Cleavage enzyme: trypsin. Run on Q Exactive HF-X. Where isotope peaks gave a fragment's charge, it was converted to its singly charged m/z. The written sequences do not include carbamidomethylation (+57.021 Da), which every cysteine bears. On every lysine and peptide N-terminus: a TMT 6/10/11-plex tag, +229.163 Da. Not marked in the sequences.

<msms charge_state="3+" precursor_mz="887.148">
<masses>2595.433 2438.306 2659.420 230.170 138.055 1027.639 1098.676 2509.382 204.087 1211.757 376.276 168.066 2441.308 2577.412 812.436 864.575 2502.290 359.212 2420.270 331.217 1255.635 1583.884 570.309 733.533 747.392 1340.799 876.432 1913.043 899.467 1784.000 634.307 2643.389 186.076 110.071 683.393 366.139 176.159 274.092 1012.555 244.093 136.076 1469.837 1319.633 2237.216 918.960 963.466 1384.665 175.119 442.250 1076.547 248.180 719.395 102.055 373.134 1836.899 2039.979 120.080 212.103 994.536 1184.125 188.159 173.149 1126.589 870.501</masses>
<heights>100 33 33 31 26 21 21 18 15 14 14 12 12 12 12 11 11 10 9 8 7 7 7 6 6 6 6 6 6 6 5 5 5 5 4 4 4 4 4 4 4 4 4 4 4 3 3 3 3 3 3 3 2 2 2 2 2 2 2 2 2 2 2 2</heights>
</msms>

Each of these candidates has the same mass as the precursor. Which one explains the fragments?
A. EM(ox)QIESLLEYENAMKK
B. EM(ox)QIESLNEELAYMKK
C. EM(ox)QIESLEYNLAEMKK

Choice B, EM(ox)QIESLNEELAYMKK.

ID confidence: very strong
Assignments: y1 +K 376.276, y2 +K 733.533, y3 +M 864.575, y4 +Y 1027.639, y5 +A 1098.676, y6 +L 1211.757, y7 +E 1340.799, y8 +E 1469.837, y9 +N 1583.884, y11 +SL 1784.000, y12 +E 1913.043, b1 +E 359.212, b3 +M(ox)Q 634.307, b4 +I 747.392, b5 +E 876.432, b6 +S 963.466, b7 +L 1076.547, b9 +NE 1319.633, y15-CH4SO 2237.216, b2-CH4SO 442.250, b3-CH4SO 570.309, b4-CH4SO 683.393, b5-CH4SO 812.436, b6-CH4SO 899.467, b7-CH4SO 1012.555, b8-CH4SO 1126.589, b9-CH4SO 1255.635, a1 331.217, a4 719.395, precursor 2659.420, int(NEE) 373.134, imm E 102.055, imm Y 136.076, tag ion 230.170